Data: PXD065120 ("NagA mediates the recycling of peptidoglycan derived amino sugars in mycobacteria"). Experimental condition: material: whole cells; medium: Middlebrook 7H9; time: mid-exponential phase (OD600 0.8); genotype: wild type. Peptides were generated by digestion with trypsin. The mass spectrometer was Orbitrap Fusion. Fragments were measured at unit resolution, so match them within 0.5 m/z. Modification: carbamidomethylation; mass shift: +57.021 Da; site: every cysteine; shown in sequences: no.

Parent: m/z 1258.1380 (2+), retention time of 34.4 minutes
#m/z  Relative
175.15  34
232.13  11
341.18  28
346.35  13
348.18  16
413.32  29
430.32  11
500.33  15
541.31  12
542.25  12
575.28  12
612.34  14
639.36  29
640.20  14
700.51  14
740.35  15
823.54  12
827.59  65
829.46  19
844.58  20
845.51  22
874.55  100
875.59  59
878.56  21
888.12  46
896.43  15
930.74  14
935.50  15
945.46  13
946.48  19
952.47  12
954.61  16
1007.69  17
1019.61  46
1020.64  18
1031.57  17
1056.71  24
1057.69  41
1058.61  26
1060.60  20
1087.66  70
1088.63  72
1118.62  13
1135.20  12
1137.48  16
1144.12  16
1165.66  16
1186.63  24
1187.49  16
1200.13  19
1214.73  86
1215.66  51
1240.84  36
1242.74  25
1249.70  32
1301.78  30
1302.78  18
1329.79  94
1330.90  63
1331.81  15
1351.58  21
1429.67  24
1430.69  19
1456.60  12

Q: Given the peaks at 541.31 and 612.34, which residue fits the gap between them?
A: The peaks are 71.03 apart, matching alanine (A) with residue mass 71.04.

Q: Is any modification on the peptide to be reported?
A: None.

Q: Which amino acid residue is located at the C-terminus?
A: R = arginine.

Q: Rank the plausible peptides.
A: VLQLSAEHSAGAHPYLTTPEHTR, high, 99%

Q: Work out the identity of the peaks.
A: 175.15 = y1, 341.18 = b3, 413.32 = y3, 541.31 = b5, 612.34 = b6, 639.36 = y5, 640.20 = y5 M+1, 740.35 = y6, 823.54 = y7-H2O, 878.56 = b8, 888.12 = y16++, 952.47 = y17++, 954.61 = y8, 1019.61 = b10-NH3, 1020.64 = b10-NH3 M+1, 1031.57 = y19++, 1214.73 = y10, 1215.66 = y10 M+1, 1301.78 = b13, 1302.78 = b13 M+1, 1351.58 = y11

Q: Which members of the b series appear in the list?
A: b3, b5, b6, b8 and b13.

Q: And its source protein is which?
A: Luciferase-like domain-containing protein (MSMEG_1514, A0QSK8), residues 157 to 179; the same sequence is also encoded elsewhere (other genes: 1).

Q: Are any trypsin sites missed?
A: Missed sites: 0.

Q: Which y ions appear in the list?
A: y1, y3, y5, y6, y8, y10, y11, y16, y17 and y19.